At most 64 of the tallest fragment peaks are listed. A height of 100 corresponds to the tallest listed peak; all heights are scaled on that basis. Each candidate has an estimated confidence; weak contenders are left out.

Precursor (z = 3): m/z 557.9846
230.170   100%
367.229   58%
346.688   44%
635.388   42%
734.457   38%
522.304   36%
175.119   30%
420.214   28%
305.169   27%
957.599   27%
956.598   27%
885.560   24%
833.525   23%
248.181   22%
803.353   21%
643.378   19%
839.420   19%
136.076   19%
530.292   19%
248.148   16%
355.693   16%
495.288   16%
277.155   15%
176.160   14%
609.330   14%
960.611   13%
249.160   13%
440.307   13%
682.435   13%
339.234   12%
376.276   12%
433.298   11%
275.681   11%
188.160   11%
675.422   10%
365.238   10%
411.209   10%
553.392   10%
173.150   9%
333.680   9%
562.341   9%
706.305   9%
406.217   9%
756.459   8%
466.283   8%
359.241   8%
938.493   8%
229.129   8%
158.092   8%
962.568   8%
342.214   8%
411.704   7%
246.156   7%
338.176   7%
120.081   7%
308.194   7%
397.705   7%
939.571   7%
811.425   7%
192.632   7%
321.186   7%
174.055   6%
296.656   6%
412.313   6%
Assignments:
| m/z | ion |
|---|---|
| 175.119 | y1 |
| 246.156 | y2 |
| 359.241 | y3 |
| 522.304 | y4 |
| 635.388 | y5 |
| 734.457 | y6 |
| 833.525 | y7 |
| 962.568 | y8 |
| 367.229 | b1 |
| 495.288 | b2 |
| 248.148 | b2++ |
| 609.330 | b3 |
| 305.169 | b3++ |
| 355.693 | b4++ |
| 839.420 | b5 |
| 420.214 | b5++ |
| 938.493 | b6 |
| 158.092 | y1-NH3 |
| 229.129 | y2-NH3 |
| 342.214 | y3-NH3 |
| 296.656 | b3-NH3++ |
| 346.688 | b4-H2O++ |
| 411.209 | b5-H2O++ |
| 411.704 | b5-NH3++ |
| 339.234 | a1 |
| 811.425 | a5 |
| 249.160 | internal LY-CO |
| 277.155 | internal LY |
| 136.076 | imm(Y) |
| 230.170 | whole tag |
Candidates, best first:
1) [+229.1629]-HQNTEVVLYLAR | secure, 99%
Calculated mass: 1670.9307 Da
Intensity explained: 62%
Bond coverage: 11 of 11
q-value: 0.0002
Species: Homo sapiens
Neutral mass: 1670.932 Da
Residues whose order the peaks leave open: none

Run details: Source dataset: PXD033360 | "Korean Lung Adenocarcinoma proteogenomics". Taxon: Homo sapiens. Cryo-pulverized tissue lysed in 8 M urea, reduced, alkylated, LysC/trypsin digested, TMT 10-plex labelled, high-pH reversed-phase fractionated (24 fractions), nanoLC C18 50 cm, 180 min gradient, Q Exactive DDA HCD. Sample conditions: material: lung tissue; clinical group: never-smoker lung adenocarcinoma without EGFR or ALK alteration; extract: tryptic peptides, high-pH reversed-phase fraction, global proteome; fraction: 16. Protease used: trypsin. For these measurements the instrument was Q Exactive and fragmentation was done by HCD.